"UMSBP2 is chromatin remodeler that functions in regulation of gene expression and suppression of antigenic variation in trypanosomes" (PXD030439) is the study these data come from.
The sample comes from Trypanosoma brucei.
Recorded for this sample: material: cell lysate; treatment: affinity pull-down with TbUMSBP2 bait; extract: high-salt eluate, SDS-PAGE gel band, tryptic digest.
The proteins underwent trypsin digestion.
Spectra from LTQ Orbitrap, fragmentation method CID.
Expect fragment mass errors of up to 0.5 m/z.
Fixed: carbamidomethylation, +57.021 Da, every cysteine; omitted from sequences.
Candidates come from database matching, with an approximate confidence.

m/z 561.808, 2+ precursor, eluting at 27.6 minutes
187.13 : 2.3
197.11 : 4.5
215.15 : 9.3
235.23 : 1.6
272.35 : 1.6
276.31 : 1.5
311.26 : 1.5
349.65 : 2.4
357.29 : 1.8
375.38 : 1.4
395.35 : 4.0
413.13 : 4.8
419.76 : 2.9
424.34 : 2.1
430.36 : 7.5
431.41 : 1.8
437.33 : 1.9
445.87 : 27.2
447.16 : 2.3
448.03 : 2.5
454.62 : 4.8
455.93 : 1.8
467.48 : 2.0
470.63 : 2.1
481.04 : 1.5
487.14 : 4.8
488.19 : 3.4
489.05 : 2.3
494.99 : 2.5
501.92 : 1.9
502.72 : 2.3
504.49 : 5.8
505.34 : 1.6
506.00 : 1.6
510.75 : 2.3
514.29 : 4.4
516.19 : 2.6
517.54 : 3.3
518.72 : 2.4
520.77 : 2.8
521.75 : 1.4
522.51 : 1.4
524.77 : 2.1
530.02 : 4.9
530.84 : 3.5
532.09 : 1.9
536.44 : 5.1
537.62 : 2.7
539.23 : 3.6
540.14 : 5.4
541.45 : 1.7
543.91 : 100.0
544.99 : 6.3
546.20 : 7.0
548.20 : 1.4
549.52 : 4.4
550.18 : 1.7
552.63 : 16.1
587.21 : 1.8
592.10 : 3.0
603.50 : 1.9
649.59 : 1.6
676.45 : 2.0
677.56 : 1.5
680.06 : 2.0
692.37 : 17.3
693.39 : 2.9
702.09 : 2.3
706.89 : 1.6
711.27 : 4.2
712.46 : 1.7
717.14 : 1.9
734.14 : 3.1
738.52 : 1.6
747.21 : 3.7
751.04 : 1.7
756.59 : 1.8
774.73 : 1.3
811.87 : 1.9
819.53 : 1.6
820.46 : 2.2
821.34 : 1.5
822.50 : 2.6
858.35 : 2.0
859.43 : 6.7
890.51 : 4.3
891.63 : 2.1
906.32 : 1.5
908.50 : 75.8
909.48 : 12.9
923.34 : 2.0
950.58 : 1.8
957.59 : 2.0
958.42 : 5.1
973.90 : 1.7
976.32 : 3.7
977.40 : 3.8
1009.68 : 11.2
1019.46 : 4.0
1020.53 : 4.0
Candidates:
1. ITSEGVFLEK (confidence 0.99)
Modifications: none
Calculated monoisotopic mass: 1121.5968 Da
Share of listed intensity explained: 38%
Bond coverage: 4 of 9
From protein: fumarate hydratase (Tb03.26J7.860, Q580J2)
Residues: 354-363
Precursor neutral mass: 1121.601 Da
Annotated peaks:
187.13 a2
197.11 b2-H2O
215.15 b2
413.13 b4-H2O
445.87 y8-H2O++
536.44 y4
552.63 prec-H2O++
692.37 y6
693.39 y6 isotope
890.51 y8-H2O
891.63 y8-H2O isotope
908.50 y8
909.48 y8 isotope
958.42 b9-H2O
1009.68 y9